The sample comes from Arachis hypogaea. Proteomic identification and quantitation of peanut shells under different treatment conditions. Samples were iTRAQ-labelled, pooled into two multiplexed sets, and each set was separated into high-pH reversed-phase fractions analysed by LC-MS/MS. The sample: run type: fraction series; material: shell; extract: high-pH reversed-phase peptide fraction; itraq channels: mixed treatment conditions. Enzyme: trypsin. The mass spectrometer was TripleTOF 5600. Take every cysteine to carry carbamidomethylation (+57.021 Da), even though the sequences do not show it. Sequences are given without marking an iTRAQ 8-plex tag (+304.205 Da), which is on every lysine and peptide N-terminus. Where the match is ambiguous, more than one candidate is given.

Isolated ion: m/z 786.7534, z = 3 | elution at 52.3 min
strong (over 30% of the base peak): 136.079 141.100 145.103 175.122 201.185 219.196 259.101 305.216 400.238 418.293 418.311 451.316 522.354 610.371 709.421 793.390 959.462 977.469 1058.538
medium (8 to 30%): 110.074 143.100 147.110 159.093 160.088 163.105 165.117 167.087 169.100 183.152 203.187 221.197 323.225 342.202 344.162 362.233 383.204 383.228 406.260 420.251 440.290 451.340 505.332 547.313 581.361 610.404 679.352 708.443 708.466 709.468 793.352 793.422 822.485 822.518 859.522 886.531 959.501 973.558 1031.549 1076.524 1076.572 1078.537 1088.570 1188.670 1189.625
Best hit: IYQLM[Oxidation]DSVDSYIPIPQR [secure]
Modified residues: oxidation on M5 | Chemical formula: C99[13C]7H168N25[15N]O32S | Calculated monoisotopic mass: 2357.2244 Da | Intensity explained: 28% | Bond coverage: 11 of 16 | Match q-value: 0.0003 | Source protein: Elongation factor Tu (Ahy_B03g068713, A0A445AB33) | Protein's organism: Arachis hypogaea | Precursor neutral mass: 2357.238 Da | Residues whose order the peaks leave open: M5-V8, P13-I14, P15-Q16
Peak identities:
| m/z | ion |
|---|---|
| 136.079 | Imm-Y |
| 175.122 | y1 |
| 305.216 | tag ion |
| 362.233 | y6++ |
| 383.204 | y3-NH3 |
| 400.238 | y3 |
| 418.293 | b1 |
| 581.361 | b2 |
| 610.371 | y5 |
| 709.421 | b3 |
| 822.518 | b4 |
| 886.531 | y7 |
| 973.558 | y8 |
| 1088.570 | y9 |